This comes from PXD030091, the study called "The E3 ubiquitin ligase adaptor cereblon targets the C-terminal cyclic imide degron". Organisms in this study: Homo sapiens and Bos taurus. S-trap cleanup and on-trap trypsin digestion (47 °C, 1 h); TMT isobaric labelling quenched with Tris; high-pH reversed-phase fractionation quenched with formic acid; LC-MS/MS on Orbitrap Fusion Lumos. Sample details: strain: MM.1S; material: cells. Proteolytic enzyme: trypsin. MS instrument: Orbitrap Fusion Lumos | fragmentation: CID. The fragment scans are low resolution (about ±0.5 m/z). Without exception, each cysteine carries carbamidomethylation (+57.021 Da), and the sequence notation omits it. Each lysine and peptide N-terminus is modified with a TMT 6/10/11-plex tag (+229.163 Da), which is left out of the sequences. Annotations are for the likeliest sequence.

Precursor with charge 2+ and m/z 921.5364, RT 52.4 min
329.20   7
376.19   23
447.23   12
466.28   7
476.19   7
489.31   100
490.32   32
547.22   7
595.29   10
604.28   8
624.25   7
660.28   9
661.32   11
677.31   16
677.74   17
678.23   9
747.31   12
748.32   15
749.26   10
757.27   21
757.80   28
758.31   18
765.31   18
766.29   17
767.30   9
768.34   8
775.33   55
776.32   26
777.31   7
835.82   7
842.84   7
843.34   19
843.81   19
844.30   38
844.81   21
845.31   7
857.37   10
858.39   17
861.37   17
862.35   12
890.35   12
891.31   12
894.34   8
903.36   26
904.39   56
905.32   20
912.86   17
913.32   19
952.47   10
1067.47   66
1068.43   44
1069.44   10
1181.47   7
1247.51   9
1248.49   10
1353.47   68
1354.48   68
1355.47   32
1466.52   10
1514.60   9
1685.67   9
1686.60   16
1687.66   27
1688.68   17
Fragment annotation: 329.20 is b1, 376.19 is y1, 466.28 is b2, 489.31 is y2, 490.32 is y2+i, 595.29 is b3, 604.28 is y3, 624.25 is y7(2+), 661.32 is y4, 677.31 is b8(2+), 757.27 is y9(2+) or y5-H2O, 775.33 is y5, 776.32 is y5+i, 890.35 is y6, 952.47 is b4, 1067.47 is b5, 1068.43 is b5+i, 1181.47 is b6, 1247.51 is y7, 1353.47 is b8, 1354.48 is b8+i, 1466.52 is b9
Sequences that fit:
1) VHEKDNGDIK (0.99)
Intensity explained: 48% | Bonds covered: 9 of 9 | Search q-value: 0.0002